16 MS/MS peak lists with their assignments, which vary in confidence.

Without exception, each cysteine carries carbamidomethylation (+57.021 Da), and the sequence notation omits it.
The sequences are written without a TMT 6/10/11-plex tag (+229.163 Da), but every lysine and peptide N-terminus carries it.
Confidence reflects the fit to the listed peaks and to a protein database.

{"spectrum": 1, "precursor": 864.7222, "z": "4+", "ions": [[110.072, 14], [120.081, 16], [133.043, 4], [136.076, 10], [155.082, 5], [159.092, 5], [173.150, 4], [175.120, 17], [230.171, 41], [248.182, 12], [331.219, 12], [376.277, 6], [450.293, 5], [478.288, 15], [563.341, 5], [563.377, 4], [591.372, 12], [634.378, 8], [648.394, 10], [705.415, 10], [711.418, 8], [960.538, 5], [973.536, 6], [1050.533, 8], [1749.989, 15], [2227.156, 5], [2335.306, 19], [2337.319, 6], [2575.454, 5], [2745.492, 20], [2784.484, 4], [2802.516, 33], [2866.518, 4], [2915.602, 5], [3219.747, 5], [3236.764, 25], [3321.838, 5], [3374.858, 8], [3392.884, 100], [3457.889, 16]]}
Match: TFIGPGGNM[Oxidation]PGYLRPETAQGIFLNFKR - fairly confident, 85%
PTMs: oxidation on M9 | Calculated monoisotopic mass: 3454.8589 Da | Explained intensity: 31% | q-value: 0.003 | Species: Homo sapiens
Assigned peaks: 175.120 y1+, 1749.989 y13+, 331.219 b1+, 478.288 b2+, 591.372 b3+, 648.394 b4+, 973.536 b8+, 450.293 a2+, 563.377 a3+, 120.081 F immonium, 136.076 Y immonium, 230.171 cleaved tag

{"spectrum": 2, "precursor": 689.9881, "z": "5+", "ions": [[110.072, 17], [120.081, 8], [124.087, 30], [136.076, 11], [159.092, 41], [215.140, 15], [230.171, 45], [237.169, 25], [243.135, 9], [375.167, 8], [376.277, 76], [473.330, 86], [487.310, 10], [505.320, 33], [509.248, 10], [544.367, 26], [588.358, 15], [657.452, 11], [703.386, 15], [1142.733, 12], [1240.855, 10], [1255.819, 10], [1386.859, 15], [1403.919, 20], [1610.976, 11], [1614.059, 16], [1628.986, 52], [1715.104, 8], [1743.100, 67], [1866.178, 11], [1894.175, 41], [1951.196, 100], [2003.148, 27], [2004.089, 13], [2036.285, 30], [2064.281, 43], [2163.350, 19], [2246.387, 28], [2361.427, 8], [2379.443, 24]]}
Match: RGILTLKYPIEHGIITNWDDM[Oxidation]EK - fairly confident, 90%
PTMs: oxidation on M21 | Calculated monoisotopic mass: 3444.9048 Da | Explained intensity: 42% | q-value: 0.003
Assigned peaks: 376.277 y1+, 505.320 y2+, 1240.855 b7+, 1403.919 b8+, 1614.059 b10+, 1743.100 b11+, 2163.350 b15+, 487.310 y2-H2O+, 588.358 y3-CH4SO+, 703.386 y4-CH4SO+, 2246.387 b16-H2O+, 2361.427 b17-NH3+, 1715.104 a11+, 110.072 H immonium, 136.076 Y immonium, 159.092 W immonium, 230.171 cleaved tag

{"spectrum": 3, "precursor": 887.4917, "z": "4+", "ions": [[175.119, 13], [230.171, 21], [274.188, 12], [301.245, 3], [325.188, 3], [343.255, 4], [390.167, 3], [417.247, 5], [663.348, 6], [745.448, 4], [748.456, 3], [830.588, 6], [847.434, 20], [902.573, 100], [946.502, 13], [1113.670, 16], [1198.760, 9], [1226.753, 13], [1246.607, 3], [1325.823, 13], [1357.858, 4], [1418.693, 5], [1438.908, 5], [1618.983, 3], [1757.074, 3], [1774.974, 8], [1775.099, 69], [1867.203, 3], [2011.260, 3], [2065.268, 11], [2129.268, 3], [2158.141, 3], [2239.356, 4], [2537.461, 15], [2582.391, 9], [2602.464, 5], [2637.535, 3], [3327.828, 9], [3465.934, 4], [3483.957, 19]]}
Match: LSKDPNIVIAKM[Oxidation]DATANDVPSPYEVR - confident, 99%
PTMs: oxidation on M12 | Calculated monoisotopic mass: 3545.9372 Da | Explained intensity: 65% | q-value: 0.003 | Species: Homo sapiens
Assigned peaks: 175.119 y1+, 274.188 y2+, 663.348 y5+, 847.434 y7+, 946.502 y8+, 1246.607 y11+, 1418.693 y13+, 343.255 b1+, 902.573 b4+, 1113.670 b6+, 1226.753 b7+, 1325.823 b8+, 1438.908 b9+, 1867.203 b11+, 2129.268 b13+, 2158.141 y18-CH4SO+, 2065.268 b13-CH4SO+, 2537.461 b18-CH4SO+, 1198.760 a7+, 325.188 internal PNI, 390.167 internal PYE, 230.171 cleaved tag

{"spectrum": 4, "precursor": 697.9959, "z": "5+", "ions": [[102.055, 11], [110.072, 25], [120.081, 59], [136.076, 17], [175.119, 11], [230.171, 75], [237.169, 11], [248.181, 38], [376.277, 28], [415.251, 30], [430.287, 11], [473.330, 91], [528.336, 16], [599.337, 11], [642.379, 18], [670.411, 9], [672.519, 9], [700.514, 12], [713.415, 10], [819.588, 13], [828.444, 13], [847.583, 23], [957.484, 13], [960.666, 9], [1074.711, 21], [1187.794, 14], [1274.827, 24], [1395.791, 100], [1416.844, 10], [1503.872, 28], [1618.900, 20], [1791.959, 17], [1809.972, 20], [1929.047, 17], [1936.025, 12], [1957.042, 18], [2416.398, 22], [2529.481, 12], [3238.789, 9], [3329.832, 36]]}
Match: GQLNADEISLRPAQSFLMNKNQVPK - confident, 99%
PTMs: only the fixed ones | Calculated monoisotopic mass: 3484.9433 Da | Explained intensity: 52% | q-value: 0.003 | Species: Homo sapiens
Assigned peaks: 376.277 y1+, 473.330 y2+, 237.169 y2++, 1416.844 y8+, 2416.398 y17+, 2529.481 y18+, 415.251 b2+, 528.336 b3+, 642.379 b4+, 713.415 b5+, 828.444 b6+, 957.484 b7+, 1809.972 b15+, 1957.042 b16+, 1791.959 b15-H2O+, 1929.047 a16+, 102.055 E immonium, 120.081 F immonium, 230.171 cleaved tag

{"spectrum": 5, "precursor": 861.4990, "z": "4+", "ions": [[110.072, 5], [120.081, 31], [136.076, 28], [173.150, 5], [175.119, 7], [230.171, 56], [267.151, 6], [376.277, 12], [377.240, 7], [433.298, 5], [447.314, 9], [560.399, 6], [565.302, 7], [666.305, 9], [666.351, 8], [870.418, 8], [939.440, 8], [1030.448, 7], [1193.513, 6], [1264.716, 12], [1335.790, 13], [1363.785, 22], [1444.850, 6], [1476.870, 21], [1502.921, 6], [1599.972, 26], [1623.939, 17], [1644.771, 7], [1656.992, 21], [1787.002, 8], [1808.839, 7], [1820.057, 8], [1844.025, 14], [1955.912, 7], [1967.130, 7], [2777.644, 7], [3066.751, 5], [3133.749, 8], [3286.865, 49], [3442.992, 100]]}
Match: FGMTPSKGVLFYGPPGCGKTLLAK - confident, 99%
PTMs: only the fixed ones | Calculated monoisotopic mass: 3441.9692 Da | Explained intensity: 75% | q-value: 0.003 | Species: Homo sapiens
Assigned peaks: 376.277 y1+, 447.314 y2+, 560.399 y3+, 1502.921 y10+, 1599.972 y11+, 1656.992 y12+, 1820.057 y13+, 1967.130 y14+, 2777.644 y20+, 3066.751 y23+, 377.240 b1+, 565.302 b3+, 666.351 b4+, 1264.716 b8+, 1363.785 b9+, 1476.870 b10+, 1623.939 b11+, 1787.002 b12+, 1844.025 b13+, 1335.790 a9+, 3442.992 precursor+, 120.081 F immonium, 136.076 Y immonium, 230.171 cleaved tag

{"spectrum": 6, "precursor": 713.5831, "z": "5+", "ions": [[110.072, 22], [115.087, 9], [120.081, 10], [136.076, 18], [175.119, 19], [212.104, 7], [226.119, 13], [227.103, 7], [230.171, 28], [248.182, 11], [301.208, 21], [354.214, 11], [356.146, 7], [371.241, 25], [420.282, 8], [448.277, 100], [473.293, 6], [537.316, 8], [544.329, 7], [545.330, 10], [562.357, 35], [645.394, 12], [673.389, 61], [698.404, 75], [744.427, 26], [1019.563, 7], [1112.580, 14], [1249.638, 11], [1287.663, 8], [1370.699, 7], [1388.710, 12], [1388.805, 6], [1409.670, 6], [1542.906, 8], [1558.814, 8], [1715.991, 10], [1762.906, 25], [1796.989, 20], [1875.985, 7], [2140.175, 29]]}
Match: AFPQAANGSAKDLAILQCHGELDPMVPVR - fairly confident, 90%
PTMs: only the fixed ones | Calculated monoisotopic mass: 3562.8794 Da | Explained intensity: 67% | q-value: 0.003 | Species: Homo sapiens
Assigned peaks: 175.119 y1+, 371.241 y3+, 698.404 y6+, 1112.580 y10+, 1249.638 y11+, 1409.670 y12+, 1558.814 y27++, 301.208 b1+, 448.277 b2+, 545.330 b3+, 673.389 b4+, 744.427 b5+, 354.214 y3-NH3+, 420.282 a2+, 645.394 a4+, 226.119 internal PQ, 473.293 internal KD, 544.329 internal AKD, 110.072 H immonium, 120.081 F immonium, 230.171 cleaved tag

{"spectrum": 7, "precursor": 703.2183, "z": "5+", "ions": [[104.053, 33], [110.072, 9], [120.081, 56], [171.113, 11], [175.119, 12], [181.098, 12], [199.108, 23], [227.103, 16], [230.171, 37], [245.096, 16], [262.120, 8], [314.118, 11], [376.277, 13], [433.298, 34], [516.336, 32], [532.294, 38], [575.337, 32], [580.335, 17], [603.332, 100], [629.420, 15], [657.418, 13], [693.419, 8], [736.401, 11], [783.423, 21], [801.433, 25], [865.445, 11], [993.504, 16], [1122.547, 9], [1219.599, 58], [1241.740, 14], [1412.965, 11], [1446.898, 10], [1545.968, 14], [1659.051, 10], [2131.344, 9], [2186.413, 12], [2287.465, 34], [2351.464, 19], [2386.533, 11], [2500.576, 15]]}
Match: STGGAPTFNVTVTKTDKTLVLLM[Oxidation]GK - fairly confident, 90%
PTMs: oxidation on M23 | Calculated monoisotopic mass: 3511.0507 Da | Explained intensity: 72% | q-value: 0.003 | Species: Homo sapiens
Assigned peaks: 376.277 y1+, 433.298 y2+, 580.335 y3+, 693.419 y4+, 2351.464 y15+, 532.294 b4+, 603.332 b5+, 801.433 b7+, 516.336 y3-CH4SO+, 629.420 y4-CH4SO+, 1412.965 y9-CH4SO+, 2186.413 y14-CH4SO+, 2287.465 y15-CH4SO+, 2386.533 y16-CH4SO+, 2500.576 y17-CH4SO+, 783.423 b7-H2O+, 575.337 a5+, 171.113 internal PT-CO, 181.098 internal PT-H2O, 199.108 internal PT, 262.120 internal FN, 104.053 M immonium, 120.081 F immonium, 230.171 cleaved tag

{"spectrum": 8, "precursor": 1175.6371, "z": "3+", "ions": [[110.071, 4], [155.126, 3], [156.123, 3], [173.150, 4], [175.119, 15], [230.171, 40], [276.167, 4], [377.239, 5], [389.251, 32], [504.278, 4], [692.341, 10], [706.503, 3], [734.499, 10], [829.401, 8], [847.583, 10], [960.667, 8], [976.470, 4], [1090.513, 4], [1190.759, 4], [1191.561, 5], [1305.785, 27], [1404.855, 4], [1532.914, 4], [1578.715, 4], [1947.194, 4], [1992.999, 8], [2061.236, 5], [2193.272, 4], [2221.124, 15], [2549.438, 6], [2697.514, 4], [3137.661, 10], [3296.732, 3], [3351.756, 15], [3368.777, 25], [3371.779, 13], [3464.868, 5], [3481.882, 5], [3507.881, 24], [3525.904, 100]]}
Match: FKLITEDVQGKNCLTNFHGMDLTR - confident, 99%
PTMs: only the fixed ones | Calculated monoisotopic mass: 3523.8888 Da | Explained intensity: 50% | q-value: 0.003 | Species: Homo sapiens
Assigned peaks: 175.119 y1+, 276.167 y2+, 389.251 y3+, 504.278 y4+, 692.341 y6+, 829.401 y7+, 976.470 y8+, 1090.513 y9+, 1191.561 y10+, 1578.715 y13+, 1992.999 y15+, 377.239 b1+, 734.499 b2+, 847.583 b3+, 960.667 b4+, 1190.759 b6+, 1305.785 b7+, 1404.855 b8+, 1532.914 b9+, 1947.194 b11+, 2061.236 b12+, 2549.438 b16+, 706.503 a2+, 110.071 H immonium, 230.171 cleaved tag

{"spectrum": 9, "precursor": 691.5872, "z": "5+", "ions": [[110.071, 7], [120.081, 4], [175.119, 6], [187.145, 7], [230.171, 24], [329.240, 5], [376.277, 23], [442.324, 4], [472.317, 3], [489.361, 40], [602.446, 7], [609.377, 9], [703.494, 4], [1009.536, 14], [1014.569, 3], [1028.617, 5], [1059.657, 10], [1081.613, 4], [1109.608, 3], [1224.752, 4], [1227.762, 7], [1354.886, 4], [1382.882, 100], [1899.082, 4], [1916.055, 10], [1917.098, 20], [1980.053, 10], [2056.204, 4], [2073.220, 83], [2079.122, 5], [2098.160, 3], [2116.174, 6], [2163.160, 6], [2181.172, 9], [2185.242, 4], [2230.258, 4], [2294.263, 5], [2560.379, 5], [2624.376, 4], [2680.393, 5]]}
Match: GMDKM[Oxidation]IQDGKGDVTITNDGATILK - tentative, 45%; or GM[Oxidation]DKMIQDGKGDVTITNDGATILK - tentative, 45%
The site of the modification is ambiguous.
Species: Homo sapiens
Assigned peaks (best match): 376.277 y1+, 489.361 y2+, 602.446 y3+, 703.494 y4+, 1980.053 b12+, 2079.122 b13+, 2680.393 b19+, 1916.055 b12-CH4SO+, 2116.174 b14-CH4SO+, 2163.160 b14-NH3+, 230.171 cleaved tag

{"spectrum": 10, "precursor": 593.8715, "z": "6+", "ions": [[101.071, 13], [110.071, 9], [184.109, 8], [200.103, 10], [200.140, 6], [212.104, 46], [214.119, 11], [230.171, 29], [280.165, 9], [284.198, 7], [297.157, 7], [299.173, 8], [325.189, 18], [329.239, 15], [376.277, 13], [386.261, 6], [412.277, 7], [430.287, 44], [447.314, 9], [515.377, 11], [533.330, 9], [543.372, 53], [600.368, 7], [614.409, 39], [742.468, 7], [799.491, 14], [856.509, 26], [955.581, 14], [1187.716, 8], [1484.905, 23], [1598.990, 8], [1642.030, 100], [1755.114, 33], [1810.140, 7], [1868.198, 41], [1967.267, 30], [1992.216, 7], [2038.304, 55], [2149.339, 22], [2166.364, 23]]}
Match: VTIAQGGVLPNIQAVLLPKKTESHK - confident, 99%
PTMs: only the fixed ones | Calculated monoisotopic mass: 3557.1844 Da | Explained intensity: 89% | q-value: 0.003
Assigned peaks: 376.277 y1+, 600.368 y3+, 1187.716 y6+, 1642.030 y8+, 1755.114 y9+, 1868.198 y10+, 1967.267 y11+, 2038.304 y12+, 2166.364 y13+, 329.239 b1+, 430.287 b2+, 543.372 b3+, 614.409 b4+, 742.468 b5+, 799.491 b6+, 856.509 b7+, 955.581 b8+, 2149.339 y13-NH3+, 412.277 b2-H2O+, 515.377 a3+, 184.109 internal PN-CO, 200.103 internal AQ, 212.104 internal PN, 214.119 internal GGV, 284.198 internal AVL, 299.173 internal QAV, 325.189 internal LPN, 101.071 Q immonium, 110.071 H immonium, 230.171 cleaved tag

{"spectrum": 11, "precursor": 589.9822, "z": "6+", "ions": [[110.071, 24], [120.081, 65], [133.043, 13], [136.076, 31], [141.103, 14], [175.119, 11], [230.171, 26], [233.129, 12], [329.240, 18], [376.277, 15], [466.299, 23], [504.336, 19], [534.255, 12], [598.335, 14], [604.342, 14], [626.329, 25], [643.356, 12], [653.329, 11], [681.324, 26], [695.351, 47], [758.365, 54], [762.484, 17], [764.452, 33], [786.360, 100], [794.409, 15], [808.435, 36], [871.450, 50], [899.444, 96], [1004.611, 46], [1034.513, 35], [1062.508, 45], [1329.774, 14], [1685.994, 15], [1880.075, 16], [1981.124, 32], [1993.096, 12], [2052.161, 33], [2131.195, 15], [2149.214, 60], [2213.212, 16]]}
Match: VHCCLYFIPATGHSLRPLDIEFM[Oxidation]KR - fairly confident, 90%
PTMs: oxidation on M23 | Calculated monoisotopic mass: 3533.8504 Da | Explained intensity: 75% | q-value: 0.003 | Species: Homo sapiens
Assigned peaks: 175.119 y1+, 2213.212 y17+, 329.240 b1+, 466.299 b2+, 626.329 b3+, 786.360 b4+, 899.444 b5+, 1062.508 b6+, 762.484 y4-CH4SO+, 1004.611 y6-CH4SO+, 1329.774 y9-CH4SO+, 1685.994 y12-CH4SO+, 1880.075 y14-CH4SO+, 1981.124 y15-CH4SO+, 2052.161 y16-CH4SO+, 2149.214 y17-CH4SO+, 598.335 a3+, 758.365 a4+, 871.450 a5+, 1034.513 a6+, 110.071 H immonium, 120.081 F immonium, 133.043 C(cam) immonium, 136.076 Y immonium, 230.171 cleaved tag

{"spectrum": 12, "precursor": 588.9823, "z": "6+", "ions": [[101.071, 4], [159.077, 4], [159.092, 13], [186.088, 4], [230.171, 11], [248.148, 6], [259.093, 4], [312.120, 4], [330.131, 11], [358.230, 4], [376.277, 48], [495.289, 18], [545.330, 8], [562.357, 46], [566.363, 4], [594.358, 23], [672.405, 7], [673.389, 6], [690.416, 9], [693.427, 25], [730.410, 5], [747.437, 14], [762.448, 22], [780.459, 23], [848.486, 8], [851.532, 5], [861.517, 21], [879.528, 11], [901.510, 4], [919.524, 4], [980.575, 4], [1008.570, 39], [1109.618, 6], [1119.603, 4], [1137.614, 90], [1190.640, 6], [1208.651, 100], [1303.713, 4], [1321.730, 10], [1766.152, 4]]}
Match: AKCELSSSVQTDINLPYLTMDSSGPK - tentative, 60%
Assigned peaks: 376.277 y1+, 1321.730 b8+, 1303.713 b8-H2O+, 101.071 Q immonium, 230.171 cleaved tag

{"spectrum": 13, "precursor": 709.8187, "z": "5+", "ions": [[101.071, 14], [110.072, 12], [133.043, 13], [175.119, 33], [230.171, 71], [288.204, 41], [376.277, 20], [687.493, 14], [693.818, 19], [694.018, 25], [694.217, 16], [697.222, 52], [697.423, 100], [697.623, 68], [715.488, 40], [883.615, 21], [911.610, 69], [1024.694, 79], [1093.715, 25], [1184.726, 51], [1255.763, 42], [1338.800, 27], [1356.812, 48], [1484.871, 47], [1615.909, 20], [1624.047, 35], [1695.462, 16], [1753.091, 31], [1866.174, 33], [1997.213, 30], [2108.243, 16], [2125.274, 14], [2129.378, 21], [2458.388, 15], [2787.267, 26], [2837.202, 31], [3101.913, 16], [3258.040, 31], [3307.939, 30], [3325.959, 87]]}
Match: AGKPVICATQMLESM[Oxidation]IKKPRPTR - leaning, 70%; or AGKPVICATQM[Oxidation]LESMIKKPRPTR - doubtful, 20%
The site of the modification is ambiguous.
Species: Homo sapiens
Assigned peaks (best match): 175.119 y1+, 715.488 b3+, 911.610 b5+, 1024.694 b6+, 1184.726 b7+, 1255.763 b8+, 1356.812 b9+, 1484.871 b10+, 1615.909 b11+, 1624.047 y10-CH4SO+, 1753.091 y11-CH4SO+, 1866.174 y12-CH4SO+, 1997.213 y13-CH4SO+, 2125.274 y14-CH4SO+, 1338.800 b9-H2O+, 687.493 a3+, 883.615 a5+, 101.071 Q immonium, 133.043 C(cam) immonium, 230.171 cleaved tag

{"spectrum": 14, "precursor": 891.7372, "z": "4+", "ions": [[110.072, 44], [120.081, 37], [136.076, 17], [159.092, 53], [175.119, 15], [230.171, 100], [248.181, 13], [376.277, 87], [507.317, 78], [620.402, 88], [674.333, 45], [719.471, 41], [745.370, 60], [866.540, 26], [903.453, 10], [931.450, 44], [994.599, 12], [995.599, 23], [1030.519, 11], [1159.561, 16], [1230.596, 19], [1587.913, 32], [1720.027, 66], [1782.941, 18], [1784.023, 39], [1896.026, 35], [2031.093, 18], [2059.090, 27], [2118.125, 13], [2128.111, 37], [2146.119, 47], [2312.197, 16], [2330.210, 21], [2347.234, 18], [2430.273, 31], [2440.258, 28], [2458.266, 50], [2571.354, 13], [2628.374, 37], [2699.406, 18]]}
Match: ASNGDAWVEAHGKLYSPSQIGAFVLMK - fairly confident, 90%
PTMs: only the fixed ones | Calculated monoisotopic mass: 3562.9215 Da | Explained intensity: 57% | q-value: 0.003 | Species: Homo sapiens
Assigned peaks: 376.277 y1+, 507.317 y2+, 620.402 y3+, 719.471 y4+, 866.540 y5+, 994.599 y7+, 674.333 b5+, 745.370 b6+, 931.450 b7+, 1030.519 b8+, 1159.561 b9+, 1230.596 b10+, 2312.197 b18-NH3+, 903.453 a7+, 110.072 H immonium, 120.081 F immonium, 136.076 Y immonium, 159.092 W immonium, 230.171 cleaved tag

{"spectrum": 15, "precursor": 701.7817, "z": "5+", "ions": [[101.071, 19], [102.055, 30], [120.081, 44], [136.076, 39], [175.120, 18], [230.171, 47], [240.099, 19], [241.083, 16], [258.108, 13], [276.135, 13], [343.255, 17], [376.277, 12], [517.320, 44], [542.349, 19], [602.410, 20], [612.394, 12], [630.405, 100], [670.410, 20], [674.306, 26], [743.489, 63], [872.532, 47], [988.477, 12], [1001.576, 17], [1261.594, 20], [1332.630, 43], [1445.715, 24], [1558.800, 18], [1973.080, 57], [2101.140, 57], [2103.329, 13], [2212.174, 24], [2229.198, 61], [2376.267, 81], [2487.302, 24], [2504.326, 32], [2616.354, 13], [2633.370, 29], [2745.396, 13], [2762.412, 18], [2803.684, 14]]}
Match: ISSLLEEQFQQGKLLACIASRPGQCGR - confident, 99%
PTMs: only the fixed ones | Calculated monoisotopic mass: 3503.8747 Da | Explained intensity: 89% | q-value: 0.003 | Species: Homo sapiens
Assigned peaks: 175.120 y1+, 674.306 y6+, 988.477 y9+, 1261.594 y11+, 1332.630 y12+, 1445.715 y13+, 1558.800 y14+, 1973.080 y16+, 2101.140 y17+, 2229.198 y18+, 2376.267 y19+, 2504.326 y20+, 2633.370 y21+, 2762.412 y22+, 343.255 b1+, 517.320 b3+, 630.405 b4+, 743.489 b5+, 872.532 b6+, 1001.576 b7+, 2212.174 y18-NH3+, 2487.302 y20-NH3+, 2616.354 y21-NH3+, 2745.396 y22-NH3+, 612.394 b4-H2O+, 602.410 a4+, 240.099 internal EQ-H2O, 258.108 internal EQ, 276.135 internal QF, 101.071 Q immonium, 102.055 E immonium, 120.081 F immonium, 230.171 cleaved tag

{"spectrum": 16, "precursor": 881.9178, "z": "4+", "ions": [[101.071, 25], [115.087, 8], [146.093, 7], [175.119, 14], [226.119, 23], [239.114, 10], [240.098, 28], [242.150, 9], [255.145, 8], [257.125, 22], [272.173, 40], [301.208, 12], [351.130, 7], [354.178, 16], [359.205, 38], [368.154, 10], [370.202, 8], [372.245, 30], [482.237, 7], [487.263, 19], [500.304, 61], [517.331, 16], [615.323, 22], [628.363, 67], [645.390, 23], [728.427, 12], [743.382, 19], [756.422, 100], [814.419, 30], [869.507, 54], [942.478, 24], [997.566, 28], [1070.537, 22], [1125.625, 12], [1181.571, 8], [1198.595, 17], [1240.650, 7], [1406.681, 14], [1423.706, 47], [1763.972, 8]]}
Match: AAQQQLQQDSGGGGGGGGTGCPQQQQAQQQSPR - confident, 99%
PTMs: only the fixed ones | Calculated monoisotopic mass: 3523.6410 Da | Explained intensity: 87% | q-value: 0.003 | Species: Homo sapiens
Assigned peaks: 175.119 y1+, 272.173 y2+, 359.205 y3+, 487.263 y4+, 615.323 y5+, 743.382 y6+, 814.419 y7+, 942.478 y8+, 1070.537 y9+, 1198.595 y10+, 1423.706 y12+, 301.208 b1+, 372.245 b2+, 500.304 b3+, 628.363 b4+, 756.422 b5+, 869.507 b6+, 997.566 b7+, 1125.625 b8+, 1240.650 b9+, 255.145 y2-NH3+, 1181.571 y10-NH3+, 1406.681 y12-NH3+, 728.427 a5+, 226.119 internal PQ, 242.150 internal QL, 257.125 internal QQ, 354.178 internal PQQ, 482.237 internal PQQQ, 101.071 Q immonium

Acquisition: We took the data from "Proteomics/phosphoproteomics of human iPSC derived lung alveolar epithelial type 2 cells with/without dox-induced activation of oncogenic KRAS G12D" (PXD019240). The analysed material came from Homo sapiens. The proteins were cleaved with trypsin. Recorded on Q Exactive HF-X. Processing: isotope clusters collapsed and converted to charge 1; other peaks left as measured.